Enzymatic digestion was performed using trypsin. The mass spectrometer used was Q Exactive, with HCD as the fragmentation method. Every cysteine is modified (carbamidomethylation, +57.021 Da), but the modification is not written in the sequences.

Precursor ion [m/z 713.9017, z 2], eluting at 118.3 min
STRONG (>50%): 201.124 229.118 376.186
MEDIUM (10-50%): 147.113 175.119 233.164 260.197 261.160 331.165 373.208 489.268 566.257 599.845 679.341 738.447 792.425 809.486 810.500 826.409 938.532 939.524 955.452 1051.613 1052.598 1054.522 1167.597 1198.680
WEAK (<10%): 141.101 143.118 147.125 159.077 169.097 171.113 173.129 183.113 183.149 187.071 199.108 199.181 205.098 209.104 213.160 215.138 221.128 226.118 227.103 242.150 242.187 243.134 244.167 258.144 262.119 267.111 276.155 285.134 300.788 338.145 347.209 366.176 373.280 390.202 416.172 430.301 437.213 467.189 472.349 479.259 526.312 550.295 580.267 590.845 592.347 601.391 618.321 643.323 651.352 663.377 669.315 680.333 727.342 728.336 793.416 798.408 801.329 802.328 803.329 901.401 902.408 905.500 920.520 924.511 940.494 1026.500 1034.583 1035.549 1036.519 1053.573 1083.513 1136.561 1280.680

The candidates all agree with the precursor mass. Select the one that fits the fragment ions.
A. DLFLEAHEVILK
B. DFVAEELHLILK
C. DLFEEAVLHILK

Choice A, DLFLEAHEVILK. Count of matched b and y ions: 20 for A, 6 for B and 12 for C.

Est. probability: 99%
Peak annotations:
147.113 → y1
201.124 → a2
209.104 → AH internal
213.160 → VI internal
215.138 → LE-28 internal
229.118 → b2
233.164 → LF-28 internal
242.187 → y2-18
243.134 → LE internal
260.197 → y2
261.160 → LF internal
267.111 → HE internal
338.145 → EAH internal
366.176 → HEV internal
373.280 → y3
376.186 → b3
390.202 → FLE internal
437.213 → AHEV internal
467.189 → EAHE internal
472.349 → y4
479.259 → HEVI internal
489.268 → b4
526.312 → y9^2
590.845 → y10-18^2
599.845 → y10^2
601.391 → y5
738.447 → y6
809.486 → y7
826.409 → b7
920.520 → y8-18
938.532 → y8
955.452 → b8
1034.583 → y9-17
1036.519 → b9-18
1051.613 → y9
1054.522 → b9
1167.597 → b10
1198.680 → y10
1280.680 → b11